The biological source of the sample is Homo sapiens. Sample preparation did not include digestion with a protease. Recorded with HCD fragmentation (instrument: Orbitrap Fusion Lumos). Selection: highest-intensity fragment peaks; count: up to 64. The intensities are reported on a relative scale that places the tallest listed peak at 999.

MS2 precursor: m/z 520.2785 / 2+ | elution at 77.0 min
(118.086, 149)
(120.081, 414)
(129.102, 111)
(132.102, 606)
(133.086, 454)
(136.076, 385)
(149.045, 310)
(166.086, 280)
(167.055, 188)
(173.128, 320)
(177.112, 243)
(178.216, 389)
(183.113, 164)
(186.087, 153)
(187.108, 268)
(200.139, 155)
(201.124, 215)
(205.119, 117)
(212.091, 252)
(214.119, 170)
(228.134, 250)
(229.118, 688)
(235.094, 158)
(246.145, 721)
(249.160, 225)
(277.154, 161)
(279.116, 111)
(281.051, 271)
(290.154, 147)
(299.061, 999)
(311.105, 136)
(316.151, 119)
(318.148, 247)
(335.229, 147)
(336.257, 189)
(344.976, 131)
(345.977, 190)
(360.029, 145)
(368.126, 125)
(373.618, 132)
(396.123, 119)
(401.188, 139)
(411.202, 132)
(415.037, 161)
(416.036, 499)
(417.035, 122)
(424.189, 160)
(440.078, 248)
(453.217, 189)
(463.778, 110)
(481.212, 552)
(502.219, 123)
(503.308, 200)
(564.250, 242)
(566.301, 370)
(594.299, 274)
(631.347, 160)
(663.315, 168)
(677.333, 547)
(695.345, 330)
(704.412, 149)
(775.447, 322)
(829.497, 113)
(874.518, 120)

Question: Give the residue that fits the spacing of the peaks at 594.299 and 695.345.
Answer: The difference is 101.046, which corresponds to threonine (T), residue mass 101.048.

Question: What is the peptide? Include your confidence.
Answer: IYM[+15.9949]GITVNL, 99%

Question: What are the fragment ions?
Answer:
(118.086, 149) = unassigned
(120.081, 414) = unassigned
(129.102, 111) = unassigned
(132.102, 606) = y1
(133.086, 454) = unassigned
(136.076, 385) = Y immonium
(149.045, 310) = unassigned
(166.086, 280) = unassigned
(167.055, 188) = unassigned
(173.128, 320) = unassigned
(177.112, 243) = unassigned
(178.216, 389) = unassigned
(183.113, 164) = unassigned
(186.087, 153) = unassigned
(187.108, 268) = unassigned
(200.139, 155) = unassigned
(201.124, 215) = unassigned
(205.119, 117) = unassigned
(212.091, 252) = unassigned
(214.119, 170) = unassigned
(228.134, 250) = y2-H2O
(229.118, 688) = y2-NH3
(235.094, 158) = unassigned
(246.145, 721) = y2
(249.160, 225) = a2
(277.154, 161) = b2
(279.116, 111) = unassigned
(281.051, 271) = unassigned
(290.154, 147) = unassigned
(299.061, 999) = unassigned
(311.105, 136) = unassigned
(316.151, 119) = unassigned
(318.148, 247) = int(M[+15.9949]GI)
(335.229, 147) = unassigned
(336.257, 189) = unassigned
(344.976, 131) = unassigned
(345.977, 190) = unassigned
(360.029, 145) = unassigned
(368.126, 125) = int(YM[+15.9949]G)
(373.618, 132) = unassigned
(396.123, 119) = unassigned
(401.188, 139) = unassigned
(411.202, 132) = unassigned
(415.037, 161) = unassigned
(416.036, 499) = unassigned
(417.035, 122) = unassigned
(424.189, 160) = b3
(440.078, 248) = unassigned
(453.217, 189) = a4
(463.778, 110) = unassigned
(481.212, 552) = b4
(502.219, 123) = unassigned
(503.308, 200) = unassigned
(564.250, 242) = unassigned
(566.301, 370) = a5
(594.299, 274) = b5
(631.347, 160) = b6-CH4SO
(663.315, 168) = unassigned
(677.333, 547) = b6-H2O
(695.345, 330) = b6
(704.412, 149) = unassigned
(775.447, 322) = unassigned
(829.497, 113) = unassigned
(874.518, 120) = unassigned

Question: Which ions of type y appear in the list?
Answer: y1 and y2.

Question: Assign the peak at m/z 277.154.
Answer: m/z 277.154: b2, the first 2 residues (IY), charge 1+.